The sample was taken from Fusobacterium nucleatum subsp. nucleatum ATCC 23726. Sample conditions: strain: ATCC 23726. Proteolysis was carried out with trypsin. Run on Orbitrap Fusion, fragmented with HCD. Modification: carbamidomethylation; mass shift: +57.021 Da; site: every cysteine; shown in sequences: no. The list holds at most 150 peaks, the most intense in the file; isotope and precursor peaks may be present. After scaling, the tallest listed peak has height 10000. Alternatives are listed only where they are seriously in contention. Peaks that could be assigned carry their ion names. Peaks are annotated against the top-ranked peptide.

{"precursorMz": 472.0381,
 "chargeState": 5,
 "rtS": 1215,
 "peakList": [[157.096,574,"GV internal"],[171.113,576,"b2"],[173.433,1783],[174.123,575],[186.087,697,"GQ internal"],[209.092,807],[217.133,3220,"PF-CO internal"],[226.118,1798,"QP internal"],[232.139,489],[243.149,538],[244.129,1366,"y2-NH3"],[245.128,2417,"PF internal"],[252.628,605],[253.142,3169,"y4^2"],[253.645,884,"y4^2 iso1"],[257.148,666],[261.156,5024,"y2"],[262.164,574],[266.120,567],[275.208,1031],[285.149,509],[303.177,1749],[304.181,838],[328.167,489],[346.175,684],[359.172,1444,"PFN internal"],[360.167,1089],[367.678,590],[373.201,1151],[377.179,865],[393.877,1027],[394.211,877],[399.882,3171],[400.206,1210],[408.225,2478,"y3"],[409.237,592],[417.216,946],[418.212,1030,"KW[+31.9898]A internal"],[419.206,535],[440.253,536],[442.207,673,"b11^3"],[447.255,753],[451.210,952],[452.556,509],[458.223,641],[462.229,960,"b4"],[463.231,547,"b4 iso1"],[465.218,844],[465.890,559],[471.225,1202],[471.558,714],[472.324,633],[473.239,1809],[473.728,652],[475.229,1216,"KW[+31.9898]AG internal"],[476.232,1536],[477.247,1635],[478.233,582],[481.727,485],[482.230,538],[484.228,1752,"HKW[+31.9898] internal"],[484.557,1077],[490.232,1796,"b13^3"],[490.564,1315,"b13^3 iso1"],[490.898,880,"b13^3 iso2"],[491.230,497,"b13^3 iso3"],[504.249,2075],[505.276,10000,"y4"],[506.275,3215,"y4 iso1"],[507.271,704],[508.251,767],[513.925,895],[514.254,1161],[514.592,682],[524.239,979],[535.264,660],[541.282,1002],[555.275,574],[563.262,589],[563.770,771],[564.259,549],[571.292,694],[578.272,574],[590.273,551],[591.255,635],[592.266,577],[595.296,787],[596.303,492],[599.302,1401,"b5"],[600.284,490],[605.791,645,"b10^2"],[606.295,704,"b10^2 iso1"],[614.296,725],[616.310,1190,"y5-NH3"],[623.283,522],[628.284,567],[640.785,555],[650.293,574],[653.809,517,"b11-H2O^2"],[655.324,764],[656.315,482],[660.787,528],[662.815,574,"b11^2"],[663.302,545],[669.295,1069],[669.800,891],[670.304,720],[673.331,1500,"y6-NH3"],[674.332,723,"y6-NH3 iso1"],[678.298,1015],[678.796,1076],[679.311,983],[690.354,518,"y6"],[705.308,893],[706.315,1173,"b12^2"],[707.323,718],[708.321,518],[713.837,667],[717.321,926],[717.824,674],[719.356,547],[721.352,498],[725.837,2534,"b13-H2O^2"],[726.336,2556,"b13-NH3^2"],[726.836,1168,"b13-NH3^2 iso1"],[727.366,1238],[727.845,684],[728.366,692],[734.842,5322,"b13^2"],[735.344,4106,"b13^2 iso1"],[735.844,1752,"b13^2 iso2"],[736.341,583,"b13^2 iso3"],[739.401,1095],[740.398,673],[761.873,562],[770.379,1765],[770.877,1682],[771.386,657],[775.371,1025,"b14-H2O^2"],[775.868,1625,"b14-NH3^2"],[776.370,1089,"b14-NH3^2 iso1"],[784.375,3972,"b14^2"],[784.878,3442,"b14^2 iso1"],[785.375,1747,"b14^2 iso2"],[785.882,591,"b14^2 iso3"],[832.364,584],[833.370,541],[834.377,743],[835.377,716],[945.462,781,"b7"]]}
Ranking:
- LGYQHKW[+31.9898]AGHNSGVVGQPFNK: probable
PTMs: dioxidation on W7
Formula: C106H154N32O30
Calculated monoisotopic mass: 2355.1509 Da
Matched intensity: 51%
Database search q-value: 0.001
Protein match: Major outer membrane protein (HMPREF0397_1003, D5RCR8)
Organism: Fusobacterium nucleatum
Observed mass: 2355.154 Da